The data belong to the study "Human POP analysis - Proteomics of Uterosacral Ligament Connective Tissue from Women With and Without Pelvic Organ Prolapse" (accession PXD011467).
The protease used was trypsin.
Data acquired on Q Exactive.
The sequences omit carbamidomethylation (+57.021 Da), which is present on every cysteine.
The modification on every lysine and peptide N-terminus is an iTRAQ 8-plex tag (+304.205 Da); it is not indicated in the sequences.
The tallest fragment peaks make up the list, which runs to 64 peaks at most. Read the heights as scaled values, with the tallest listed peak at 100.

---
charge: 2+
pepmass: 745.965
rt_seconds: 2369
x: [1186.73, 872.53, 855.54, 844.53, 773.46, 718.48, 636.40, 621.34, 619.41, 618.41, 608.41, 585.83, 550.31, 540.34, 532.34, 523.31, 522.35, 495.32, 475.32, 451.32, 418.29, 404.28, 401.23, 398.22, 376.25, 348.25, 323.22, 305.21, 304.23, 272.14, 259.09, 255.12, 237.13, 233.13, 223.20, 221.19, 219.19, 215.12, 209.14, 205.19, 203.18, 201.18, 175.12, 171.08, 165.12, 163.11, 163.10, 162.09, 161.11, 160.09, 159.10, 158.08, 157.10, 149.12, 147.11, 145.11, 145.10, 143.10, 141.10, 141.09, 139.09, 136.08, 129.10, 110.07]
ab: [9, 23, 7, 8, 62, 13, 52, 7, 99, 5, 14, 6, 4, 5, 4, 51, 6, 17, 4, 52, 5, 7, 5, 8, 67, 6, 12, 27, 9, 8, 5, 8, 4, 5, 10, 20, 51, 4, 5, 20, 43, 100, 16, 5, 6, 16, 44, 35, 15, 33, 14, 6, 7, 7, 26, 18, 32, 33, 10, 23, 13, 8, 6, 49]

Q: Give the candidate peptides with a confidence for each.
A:
* AFLHVPAK (confidence 99%)

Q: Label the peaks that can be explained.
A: [(110.07, "imm. H"), (305.21, "intact tag"), (348.25, "a1"), (376.25, "b1"), (398.22, "int. FLH"), (451.32, "y1"), (495.32, "a2"), (522.35, "y2"), (523.31, "b2"), (608.41, "a3"), (619.41, "y3"), (636.40, "b3"), (718.48, "y4"), (773.46, "b4"), (844.53, "a5"), (855.54, "y5"), (872.53, "b5")]

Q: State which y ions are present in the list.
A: y1, y2, y3, y4 and y5.

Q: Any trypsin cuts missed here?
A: There are none.

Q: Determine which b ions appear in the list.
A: b1, b2, b3, b4 and b5.

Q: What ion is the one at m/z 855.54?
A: Ion y5 is the peak at m/z 855.54: the last 5 residues (HVPAK), charge 1+.